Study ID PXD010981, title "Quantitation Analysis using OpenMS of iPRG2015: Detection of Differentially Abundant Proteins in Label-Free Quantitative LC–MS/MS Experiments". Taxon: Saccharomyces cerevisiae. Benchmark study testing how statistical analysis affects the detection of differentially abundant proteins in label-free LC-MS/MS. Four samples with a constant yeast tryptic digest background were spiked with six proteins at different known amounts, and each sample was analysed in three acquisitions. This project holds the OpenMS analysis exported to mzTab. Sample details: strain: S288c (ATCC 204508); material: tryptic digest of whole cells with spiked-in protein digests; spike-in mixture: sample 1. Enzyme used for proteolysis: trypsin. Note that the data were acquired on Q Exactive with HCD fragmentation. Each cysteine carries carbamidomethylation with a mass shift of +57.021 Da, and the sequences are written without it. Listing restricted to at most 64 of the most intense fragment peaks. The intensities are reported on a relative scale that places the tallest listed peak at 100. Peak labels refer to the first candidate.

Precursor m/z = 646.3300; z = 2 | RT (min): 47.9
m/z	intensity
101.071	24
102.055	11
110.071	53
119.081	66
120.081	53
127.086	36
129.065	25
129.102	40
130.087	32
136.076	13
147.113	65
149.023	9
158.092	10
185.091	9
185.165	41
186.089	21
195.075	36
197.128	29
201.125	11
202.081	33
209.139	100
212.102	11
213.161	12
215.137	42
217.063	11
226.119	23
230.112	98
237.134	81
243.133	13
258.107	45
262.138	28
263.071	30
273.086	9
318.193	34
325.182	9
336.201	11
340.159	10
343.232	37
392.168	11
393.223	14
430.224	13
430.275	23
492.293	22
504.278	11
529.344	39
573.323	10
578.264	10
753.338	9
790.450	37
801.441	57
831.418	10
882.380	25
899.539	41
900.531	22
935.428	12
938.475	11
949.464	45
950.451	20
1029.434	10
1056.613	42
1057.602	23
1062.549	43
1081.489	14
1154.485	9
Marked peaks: 147.113 y1 +K; 343.232 y3 +PV; 573.323 y5 +TE; 949.464 y9; 1062.549 y10 +L; 230.112 b2 +TQ; 129.102 y1-H2O; 130.087 y1-NH3; 212.102 b2-H2O; 101.071 immonium Q; 102.055 immonium E
Likeliest peptide: TQLGSTMTEPVK
Match confidence: 90%
Mods: none | Intensity explained: 23% | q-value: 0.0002 | From protein: Mediator of RNA polymerase II transcription subunit 15 (GAL11, P19659) | Protein positions: 322-333 | Precursor neutral mass: 1290.645 Da | Residues whose order the peaks leave open: T1-Q2, G4-M7, T8-E9, P10-V11